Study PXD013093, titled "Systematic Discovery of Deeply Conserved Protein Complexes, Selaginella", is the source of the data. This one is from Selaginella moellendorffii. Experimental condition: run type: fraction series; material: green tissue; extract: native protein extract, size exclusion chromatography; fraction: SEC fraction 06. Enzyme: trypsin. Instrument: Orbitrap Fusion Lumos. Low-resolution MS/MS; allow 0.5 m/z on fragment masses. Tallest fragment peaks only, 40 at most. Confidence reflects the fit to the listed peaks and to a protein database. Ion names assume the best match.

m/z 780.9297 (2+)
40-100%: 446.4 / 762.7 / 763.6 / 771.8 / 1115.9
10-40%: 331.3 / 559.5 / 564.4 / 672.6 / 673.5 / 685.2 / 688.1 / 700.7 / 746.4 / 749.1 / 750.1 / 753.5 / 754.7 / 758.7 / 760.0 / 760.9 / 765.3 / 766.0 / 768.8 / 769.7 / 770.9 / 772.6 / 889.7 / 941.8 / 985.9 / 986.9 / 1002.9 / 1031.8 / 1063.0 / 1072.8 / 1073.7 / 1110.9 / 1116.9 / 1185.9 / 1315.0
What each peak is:
* 331.3 = y3
* 446.4 = y4
* 559.5 = y5
* 672.6 = y6
* 771.8 = y7
* 889.7 = b8
* 985.9 = y9
* 1002.9 = b9
* 1072.8 = y10
* 1073.7 = y10 M+1
* 1115.9 = b10
* 1116.9 = b10 M+1
* 1185.9 = y11
* 1315.0 = y12
Suggested sequence: VFEISDVVLLDPSK
Probability correct: 99%
PTMs: none | Calculated mass: 1559.8447 Da | Bonds covered: 9 of 13 | Observed mass: 1559.845 Da | Order taken from the database: V1-F2, D6-V7, P12-K14